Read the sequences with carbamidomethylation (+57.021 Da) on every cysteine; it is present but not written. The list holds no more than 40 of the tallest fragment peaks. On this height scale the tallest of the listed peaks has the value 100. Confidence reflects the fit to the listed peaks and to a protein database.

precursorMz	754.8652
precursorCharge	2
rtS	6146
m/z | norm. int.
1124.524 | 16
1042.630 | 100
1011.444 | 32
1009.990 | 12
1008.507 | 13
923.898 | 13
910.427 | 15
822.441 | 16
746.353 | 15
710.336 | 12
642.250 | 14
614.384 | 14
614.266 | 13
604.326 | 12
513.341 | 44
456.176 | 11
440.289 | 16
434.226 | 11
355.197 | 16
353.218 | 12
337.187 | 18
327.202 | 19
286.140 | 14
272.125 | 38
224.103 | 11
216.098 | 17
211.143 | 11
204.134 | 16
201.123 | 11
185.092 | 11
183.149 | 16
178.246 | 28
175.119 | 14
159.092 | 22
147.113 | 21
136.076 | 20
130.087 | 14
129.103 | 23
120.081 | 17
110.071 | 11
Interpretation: VGDLLDWEEFSAK
ID confidence: 90%
Modified residues: none | Formula: C69H101N15O23 | Precursor mass error: -2.4 ppm | Intensity explained: 33% | Cleavages seen: 5 of 12 | Observed mass: 1507.716 Da
Peak annotations:
147.113 y1
710.336 y6
1011.444 y8
1124.524 y9
272.125 b3
130.087 y1-NH3
201.123 y2-NH3
910.427 b8-H2O
129.103 a2
746.353 precursor-NH3 2+
286.140 GDL internal
120.081 immonium F
159.092 immonium W
Probably co-isolated: IGPSLPAFLTPGVLK (2+), giving b4 355.197, y5 513.341, y6 614.384, y10 1042.630

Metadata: The sample material stems from Moorella thermoacetica ATCC 39073. Experimental condition: strain: ATCC 39073. Enzymatic digestion was performed using trypsin. Instrument used: Orbitrap Fusion Lumos. Fragmentation used: HCD.